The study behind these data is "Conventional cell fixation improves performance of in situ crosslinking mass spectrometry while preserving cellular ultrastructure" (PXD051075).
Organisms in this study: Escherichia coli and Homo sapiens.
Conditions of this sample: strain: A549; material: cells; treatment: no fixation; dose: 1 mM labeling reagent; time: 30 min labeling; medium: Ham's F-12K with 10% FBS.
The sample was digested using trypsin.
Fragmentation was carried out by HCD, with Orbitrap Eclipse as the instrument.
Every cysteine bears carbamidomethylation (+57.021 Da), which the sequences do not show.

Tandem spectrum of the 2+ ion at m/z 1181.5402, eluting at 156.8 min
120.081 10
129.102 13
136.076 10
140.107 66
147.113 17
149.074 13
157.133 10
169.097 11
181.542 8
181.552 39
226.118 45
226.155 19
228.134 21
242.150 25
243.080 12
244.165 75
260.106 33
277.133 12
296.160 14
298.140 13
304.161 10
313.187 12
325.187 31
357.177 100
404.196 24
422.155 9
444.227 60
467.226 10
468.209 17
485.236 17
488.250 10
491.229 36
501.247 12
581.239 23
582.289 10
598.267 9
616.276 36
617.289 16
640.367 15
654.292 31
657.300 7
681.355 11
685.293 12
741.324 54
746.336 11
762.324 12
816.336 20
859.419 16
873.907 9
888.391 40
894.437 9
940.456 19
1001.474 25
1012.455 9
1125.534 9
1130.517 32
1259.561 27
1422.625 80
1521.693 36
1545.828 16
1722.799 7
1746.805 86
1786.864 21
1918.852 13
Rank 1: MQK[Propionyl]GDPQVYEELFSYSCPK
Match confidence: probable, 90%
Not ruled out: none
Modified residues: propionylation on K3 | Chemical formula: C105H156N24O34S2 | Theoretical neutral mass: 2361.0657 Da | Precursor error: +0.1 ppm | Explained intensity: 73% | Bonds covered: 16 of 18 | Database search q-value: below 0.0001 | Protein: Eukaryotic translation initiation factor 3 subunit L (EIF3L, Q9Y262) | Protein's organism: Homo sapiens | Order not shown by the fragments: M1-Q2, P6-Q7
Identified fragments:
120.081 10 imm(F)
129.102 13 y1-18
136.076 10 imm(Y)
140.107 66 ?
147.113 17 y1
149.074 13 ?
157.133 10 ?
169.097 11 ?
181.542 8 ?
181.552 39 ?
226.118 45 internal PQ
226.155 19 y2-18
228.134 21 internal QV
242.150 25 internal K[Propionyl]G
243.080 12 b2-17
244.165 75 y2
260.106 33 b2
277.133 12 ?
296.160 14 ?
298.140 13 ?
304.161 10 ?
313.187 12 internal QK[Propionyl]
325.187 31 internal PQV
357.177 100 internal K[Propionyl]GD
404.196 24 y3
422.155 9 internal YEE
444.227 60 b3
467.226 10 ?
468.209 17 ?
485.236 17 internal QK[Propionyl]GD
488.250 10 internal PQVY
491.229 36 y4
501.247 12 b4
581.239 23 ?
582.289 10 ?
598.267 9 b5-18
616.276 36 b5
617.289 16 internal PQVYE
640.367 15 ?
654.292 31 y5
657.300 7 ?
681.355 11 ?
685.293 12 ?
741.324 54 y6
746.336 11 internal PQVYEE
762.324 12 ?
816.336 20 ?
859.419 16 ?
873.907 9 y14^2
888.391 40 y7
894.437 9 ?
940.456 19 b8
1001.474 25 y8
1012.455 9 ?
1125.534 9 ?
1130.517 32 y9
1259.561 27 y10
1422.625 80 y11
1521.693 36 y12
1545.828 16 ?
1722.799 7 ?
1746.805 86 y14
1786.864 21 ?
1918.852 13 y16